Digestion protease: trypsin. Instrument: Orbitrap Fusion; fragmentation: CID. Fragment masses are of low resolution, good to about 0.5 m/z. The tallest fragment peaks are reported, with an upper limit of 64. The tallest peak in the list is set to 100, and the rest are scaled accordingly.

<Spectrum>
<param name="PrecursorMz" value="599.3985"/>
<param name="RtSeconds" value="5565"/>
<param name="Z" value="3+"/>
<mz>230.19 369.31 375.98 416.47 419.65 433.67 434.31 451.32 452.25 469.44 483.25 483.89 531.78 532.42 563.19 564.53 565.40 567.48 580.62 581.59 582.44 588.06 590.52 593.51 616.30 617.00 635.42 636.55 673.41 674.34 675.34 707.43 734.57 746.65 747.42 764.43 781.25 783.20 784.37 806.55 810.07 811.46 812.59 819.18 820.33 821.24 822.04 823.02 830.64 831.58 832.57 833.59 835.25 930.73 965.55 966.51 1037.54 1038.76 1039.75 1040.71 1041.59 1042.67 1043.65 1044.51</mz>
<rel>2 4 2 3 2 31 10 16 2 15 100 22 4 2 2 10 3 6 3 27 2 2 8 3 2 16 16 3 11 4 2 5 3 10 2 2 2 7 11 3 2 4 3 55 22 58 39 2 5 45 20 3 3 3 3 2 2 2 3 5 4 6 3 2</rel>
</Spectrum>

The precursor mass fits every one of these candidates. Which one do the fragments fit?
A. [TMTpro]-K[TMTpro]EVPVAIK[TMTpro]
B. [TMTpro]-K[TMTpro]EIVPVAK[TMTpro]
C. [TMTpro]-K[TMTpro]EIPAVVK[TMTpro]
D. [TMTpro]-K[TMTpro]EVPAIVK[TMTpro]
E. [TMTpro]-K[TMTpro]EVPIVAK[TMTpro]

It is A, [TMTpro]-K[TMTpro]EVPVAIK[TMTpro].

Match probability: 0.99
Peak identities:
b1++: 369.31
y5++: 416.47
b2++: 433.67
y1: 451.32
y1 M+1: 452.25
b3++: 483.25
y2: 564.53
y2 M+1: 565.40
b5++: 581.59
b6++: 617.00
y3: 635.42
y3 M+1: 636.55
b7++: 673.41
y4: 734.57
y5: 831.58
y5 M+1: 832.57
y6: 930.73
b3: 965.55